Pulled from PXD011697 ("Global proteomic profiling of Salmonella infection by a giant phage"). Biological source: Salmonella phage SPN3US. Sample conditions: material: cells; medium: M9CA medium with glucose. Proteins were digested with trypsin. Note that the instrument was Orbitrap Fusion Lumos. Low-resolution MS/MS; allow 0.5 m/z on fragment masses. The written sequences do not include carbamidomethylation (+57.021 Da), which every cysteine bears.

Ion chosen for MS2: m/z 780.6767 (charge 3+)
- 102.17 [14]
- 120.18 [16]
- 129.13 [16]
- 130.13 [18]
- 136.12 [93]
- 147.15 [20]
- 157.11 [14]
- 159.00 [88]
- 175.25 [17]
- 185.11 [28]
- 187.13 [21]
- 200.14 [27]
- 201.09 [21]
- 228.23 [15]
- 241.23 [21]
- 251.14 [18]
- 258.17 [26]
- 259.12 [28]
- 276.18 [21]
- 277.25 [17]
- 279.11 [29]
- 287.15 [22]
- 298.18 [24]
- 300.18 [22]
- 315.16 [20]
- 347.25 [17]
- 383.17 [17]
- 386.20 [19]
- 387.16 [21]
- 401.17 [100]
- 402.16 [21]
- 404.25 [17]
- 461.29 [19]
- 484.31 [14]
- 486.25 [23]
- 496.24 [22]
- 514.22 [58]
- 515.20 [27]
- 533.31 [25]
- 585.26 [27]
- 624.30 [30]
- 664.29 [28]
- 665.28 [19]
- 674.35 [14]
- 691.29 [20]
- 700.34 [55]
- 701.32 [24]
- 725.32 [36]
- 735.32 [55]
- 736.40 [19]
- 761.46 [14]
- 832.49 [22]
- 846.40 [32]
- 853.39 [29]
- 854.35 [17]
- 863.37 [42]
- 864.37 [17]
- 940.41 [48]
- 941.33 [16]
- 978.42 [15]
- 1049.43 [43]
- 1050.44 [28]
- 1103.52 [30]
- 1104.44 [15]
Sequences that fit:
  (+26.02)-EMNIADYDAELWQAMEQEK [90%]
PTMs: an acetaldehyde adduct on the N-terminus
Calculated mass: 2339.0086 Da
Intensity explained: 57%
Bonds covered: 12 of 18
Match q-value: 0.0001
Neutral mass: 2339.008 Da
Marked peaks:
147.15 y1
276.18 y2
404.25 y3
533.31 y4
664.29 y5
735.32 y6
287.15 b2
401.17 b3
514.22 b4
585.26 b5
700.34 b6
978.42 b8
129.13 y1-H2O
130.13 y1-NH3
258.17 y2-H2O
386.20 y3-H2O
387.16 y3-NH3
383.17 b3-H2O
496.24 b4-H2O
486.25 a4
259.12 a2 or y2-NH3
846.40 y7-NH3 or b7-NH3
863.37 y7 or b7
1049.43 y8 or b9
136.12 immonium Y
159.00 immonium W
402.16 b3 M+1
701.32 b6 M+1
736.40 y6 M+1